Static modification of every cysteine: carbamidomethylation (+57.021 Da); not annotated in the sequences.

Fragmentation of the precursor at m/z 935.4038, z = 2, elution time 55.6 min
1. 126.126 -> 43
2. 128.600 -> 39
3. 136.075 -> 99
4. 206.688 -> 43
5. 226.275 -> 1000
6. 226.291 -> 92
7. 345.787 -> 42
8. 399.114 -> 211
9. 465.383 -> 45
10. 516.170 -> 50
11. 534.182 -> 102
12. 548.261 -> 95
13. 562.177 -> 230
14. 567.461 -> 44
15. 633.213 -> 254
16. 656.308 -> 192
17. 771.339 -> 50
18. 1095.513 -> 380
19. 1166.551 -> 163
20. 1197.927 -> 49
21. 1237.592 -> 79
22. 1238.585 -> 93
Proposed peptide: [-17.0265]-QGDDYAAAPNIDHSQER
Chance of being right: 90%
Formula: C77H112N24O31 | Calculated mass: 1868.7925 Da | Mass error: +0.3 ppm | Intensity explained: 57% | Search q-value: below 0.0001 | Protein match: Alpha-amylase (CHLRE_08g362450v5, A0A2K3DGK5) | Position in protein: 436-452 | Organism: Chlamydomonas reinhardtii | Order not fixed by the main ion series: Q1-D4, P9-I11, H13-R17
Identified fragments: 656.31: y5+, 771.34: y6+, 1095.51: y9+, 548.26: y9++, 1166.55: y10+, 1237.59: y11+, 399.11: b4+, 562.18: b5+, 633.21: b6+, 534.18: a5+, 136.08: immonium Y, 1238.59: y11+ 13C

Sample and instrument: Species in the dataset: Synechocystis sp. PCC 6803 and Chlamydomonas reinhardtii. Conditions of this sample: extract: co-immunoprecipitation eluate, in-gel trypsin digest. Proteolysis: trypsin. The peptide ions were fragmented by HCD.